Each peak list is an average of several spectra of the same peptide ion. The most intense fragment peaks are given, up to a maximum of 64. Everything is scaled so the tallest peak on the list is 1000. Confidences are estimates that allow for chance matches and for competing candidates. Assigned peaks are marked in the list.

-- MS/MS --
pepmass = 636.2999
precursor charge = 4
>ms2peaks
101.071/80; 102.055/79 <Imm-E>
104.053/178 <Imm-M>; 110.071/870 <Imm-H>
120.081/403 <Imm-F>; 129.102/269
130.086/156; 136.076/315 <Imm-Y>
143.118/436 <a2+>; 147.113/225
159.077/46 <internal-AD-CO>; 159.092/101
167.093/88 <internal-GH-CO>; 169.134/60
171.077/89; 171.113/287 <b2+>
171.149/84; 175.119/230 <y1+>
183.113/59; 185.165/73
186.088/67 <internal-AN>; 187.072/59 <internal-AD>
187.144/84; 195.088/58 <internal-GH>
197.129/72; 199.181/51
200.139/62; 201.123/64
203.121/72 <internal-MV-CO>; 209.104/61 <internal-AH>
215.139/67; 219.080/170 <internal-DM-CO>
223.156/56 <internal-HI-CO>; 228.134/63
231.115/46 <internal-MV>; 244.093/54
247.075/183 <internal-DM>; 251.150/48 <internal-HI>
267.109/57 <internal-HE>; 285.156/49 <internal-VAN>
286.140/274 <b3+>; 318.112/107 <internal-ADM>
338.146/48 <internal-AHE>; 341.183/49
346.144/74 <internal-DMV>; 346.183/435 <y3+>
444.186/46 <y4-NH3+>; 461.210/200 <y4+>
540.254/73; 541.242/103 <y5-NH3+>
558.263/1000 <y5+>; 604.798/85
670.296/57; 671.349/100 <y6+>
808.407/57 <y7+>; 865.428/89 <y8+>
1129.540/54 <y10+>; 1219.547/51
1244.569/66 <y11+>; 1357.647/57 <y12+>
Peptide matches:
* VADMVANFAHEIDTYGHIPN[Deamidated]GNR: 0.95
Mods: deamidation on N20
Molecular formula: C110H164N32O36S
Calculated mass: 2541.1707 Da
Explained intensity: 76%
Species: Escherichia coli
Order taken from the database: V1-A2, M4-E11, T14-Y15, G21-N22

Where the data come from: organism=Escherichia coli. The technique used to fragment the peptides was HCD.